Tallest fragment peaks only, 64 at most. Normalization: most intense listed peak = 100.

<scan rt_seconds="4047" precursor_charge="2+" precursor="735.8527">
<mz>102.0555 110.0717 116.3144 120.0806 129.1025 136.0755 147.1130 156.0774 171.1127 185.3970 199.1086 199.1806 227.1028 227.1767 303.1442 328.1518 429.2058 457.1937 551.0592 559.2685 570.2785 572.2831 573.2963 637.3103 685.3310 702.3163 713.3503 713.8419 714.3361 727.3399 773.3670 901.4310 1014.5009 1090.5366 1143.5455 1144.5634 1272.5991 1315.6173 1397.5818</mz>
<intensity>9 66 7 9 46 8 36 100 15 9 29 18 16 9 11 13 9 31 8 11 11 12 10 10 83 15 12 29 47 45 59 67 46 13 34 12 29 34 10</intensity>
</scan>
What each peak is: 156.0774 is y1+ +H, 303.1442 is y2+ +F, 573.2963 is y4+ +RN, 773.3670 is y6+ +AE, 901.4310 is y7+ +Q, 1143.5455 is y9+ +EL, 572.2831 is y9++, 1272.5991 is y10+ +E, 685.3310 is y11++ +P, 199.1086 is b2+ +TP, 328.1518 is b3+ +E, 457.1937 is b4+ +E, 570.2785 is b5+ +L, 171.1127 is a2+, 727.3399 is precursor-NH3++, 227.1028 is int. PE, 102.0555 is Imm-E, 110.0717 is Imm-H, 120.0806 is Imm-F
Best candidate: TPEELQAERNFH
Confidence: 0.99
Other possibilities: nothing close
PTMs: none | Molecular formula: C63H95N19O22 | Monoisotopic mass: 1469.6899 Da | Protein: Liver carboxylesterase 1 (CES1, P23141) | Residues: 331-342 | Measured neutral mass: 1469.691 Da

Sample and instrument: Source organism: Homo sapiens. Recorded for this sample: method: Q Exactive, LC-MS/MS. Ion dissociation was performed by HCD.